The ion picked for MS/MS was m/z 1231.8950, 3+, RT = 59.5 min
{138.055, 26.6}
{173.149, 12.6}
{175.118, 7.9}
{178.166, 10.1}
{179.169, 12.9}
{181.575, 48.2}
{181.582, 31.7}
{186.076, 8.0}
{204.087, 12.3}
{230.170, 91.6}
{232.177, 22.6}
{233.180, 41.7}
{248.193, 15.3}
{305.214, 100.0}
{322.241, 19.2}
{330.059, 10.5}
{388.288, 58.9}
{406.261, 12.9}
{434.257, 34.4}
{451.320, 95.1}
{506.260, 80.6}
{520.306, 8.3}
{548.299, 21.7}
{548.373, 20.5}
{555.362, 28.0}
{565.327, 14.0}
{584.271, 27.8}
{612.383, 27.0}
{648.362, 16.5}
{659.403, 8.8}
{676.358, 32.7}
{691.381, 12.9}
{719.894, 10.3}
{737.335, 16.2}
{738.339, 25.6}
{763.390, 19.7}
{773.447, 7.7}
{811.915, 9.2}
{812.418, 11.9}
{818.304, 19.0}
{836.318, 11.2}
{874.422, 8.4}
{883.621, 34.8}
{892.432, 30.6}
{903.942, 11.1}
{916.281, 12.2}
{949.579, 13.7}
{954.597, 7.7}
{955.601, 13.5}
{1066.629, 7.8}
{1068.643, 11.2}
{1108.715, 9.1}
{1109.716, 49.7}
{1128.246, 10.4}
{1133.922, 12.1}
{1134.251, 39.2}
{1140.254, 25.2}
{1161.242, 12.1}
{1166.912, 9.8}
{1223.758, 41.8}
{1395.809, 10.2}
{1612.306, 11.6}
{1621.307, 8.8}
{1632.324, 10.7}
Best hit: [+304.2071]-ENQSEGK[+304.2071]GS[+79.9663]DS[+79.9663]DS[+79.9663]EGDNPEK[+304.2071]K[+304.2071]
Certainty: 95%
Elemental formula: C118[13C]28H240N31[15N]8O64P3 | Calculated monoisotopic mass: 3692.6639 Da | Mass error: -0.2 ppm | Share of listed intensity explained: 43% | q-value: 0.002 | Protein: Vacuolar protein sorting-associated protein 4A (Vps4a, Q8VEJ9) | Residues: 87-107 | Measured neutral mass: 3692.663 Da | Order taken from the database: G6-K7, S9-S11, D12-E14, G15-D16, P18-E19
Peak identities:
* 305.21 = whole tag
* 406.26 = a1
* 434.26 = b1
* 451.32 = y1
* 520.31 = a2
* 548.30 = b2
* 555.36 = y4^2
* 612.38 = y5^2
* 648.36 = a3
* 659.40 = int(PEK[+304.2071])
* 676.36 = b3
* 691.38 = b7^2
* 719.89 = b8^2
* 763.39 = b4
* 773.45 = int(NPEK[+304.2071])
* 811.92 = b10-H3PO4^2
* 812.42 = b10-H3PO4^2 isotope
* 874.42 = b5-H2O
* 883.62 = y2
* 892.43 = b5
* 903.94 = y10^2
* 1109.72 = y4
* 1223.76 = y5
* 1395.81 = y7

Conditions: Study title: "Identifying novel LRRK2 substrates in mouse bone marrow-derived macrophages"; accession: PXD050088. The sample was prepared from Mus musculus. The study asks how the Parkinson's disease-linked LRRK2 G2019S variant, and a kinase-dead D1994A mutant, change LRRK2 substrate phosphorylation in mouse bone marrow-derived macrophages after lysosomal damage. Wild-type and mutant macrophages, untreated or treated with LLOMe, were compared by TMTpro 16-plex proteomics and phosphoproteomics with four replicates per condition. Experimental condition: material: bone marrow-derived macrophages. The digesting enzyme was trypsin. Instrument: Orbitrap Eclipse (fragmentation by HCD).